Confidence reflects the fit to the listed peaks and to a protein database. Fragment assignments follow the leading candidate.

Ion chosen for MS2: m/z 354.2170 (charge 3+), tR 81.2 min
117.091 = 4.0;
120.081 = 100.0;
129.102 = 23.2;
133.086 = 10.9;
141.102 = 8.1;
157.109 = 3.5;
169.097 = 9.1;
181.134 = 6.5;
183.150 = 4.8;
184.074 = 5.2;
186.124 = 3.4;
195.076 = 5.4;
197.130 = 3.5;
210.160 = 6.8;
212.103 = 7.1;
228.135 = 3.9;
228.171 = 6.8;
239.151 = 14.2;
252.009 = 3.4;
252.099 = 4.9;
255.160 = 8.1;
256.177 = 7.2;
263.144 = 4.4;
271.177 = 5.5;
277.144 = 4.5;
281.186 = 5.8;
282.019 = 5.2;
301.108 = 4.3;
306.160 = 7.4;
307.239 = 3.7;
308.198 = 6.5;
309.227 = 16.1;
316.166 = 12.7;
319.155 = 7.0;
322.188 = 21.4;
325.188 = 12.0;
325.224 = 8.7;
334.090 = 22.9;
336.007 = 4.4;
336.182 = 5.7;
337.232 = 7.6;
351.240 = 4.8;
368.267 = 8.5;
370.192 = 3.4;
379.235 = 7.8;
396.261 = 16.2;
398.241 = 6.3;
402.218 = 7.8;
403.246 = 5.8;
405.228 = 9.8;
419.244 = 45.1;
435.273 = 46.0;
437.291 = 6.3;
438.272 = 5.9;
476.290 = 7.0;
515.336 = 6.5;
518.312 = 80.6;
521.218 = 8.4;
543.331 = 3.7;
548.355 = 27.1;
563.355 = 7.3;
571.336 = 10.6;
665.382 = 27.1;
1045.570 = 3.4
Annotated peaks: [(263.144, "y2 +MI"), (419.244, "y3 +R"), (518.312, "y4 +V"), (665.382, "y5 +F"), (228.171, "b2 +KV"), (325.224, "b3 +P"), (396.261, "b4 +A"), (543.331, "b5 +F"), (402.218, "y3-NH3"), (210.160, "b2-H2O"), (308.198, "b3-NH3"), (379.235, "b4-NH3"), (368.267, "a4"), (515.336, "a5"), (141.102, "int PA-CO"), (169.097, "int PA"), (197.130, "int VP"), (256.177, "int VR"), (316.166, "int PAF"), (403.246, "int FVR"), (571.336, "int PAFVR"), (120.081, "immonium F")]
First choice: KVPAFVRMI
ID confidence: 0.99
Error: +2.7 ppm | Explained intensity: 51% | Backbone bonds with an ion: 6 of 8 | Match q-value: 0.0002 | From protein: Phosphatidylinositol transfer protein beta isoform (PITPNB, P48739) | Protein positions: 67-75 | Order taken from the database: K1-V2, M8-I9

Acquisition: Sample species: Homo sapiens. Conditions of this sample: material: primary tumor tissue (colon); clinical group: colorectal adenocarcinoma; extract: HLA class I peptides (W6/32 immunoprecipitation). There was no protease digestion in this experiment. Acquisition instrument: Orbitrap Ascend.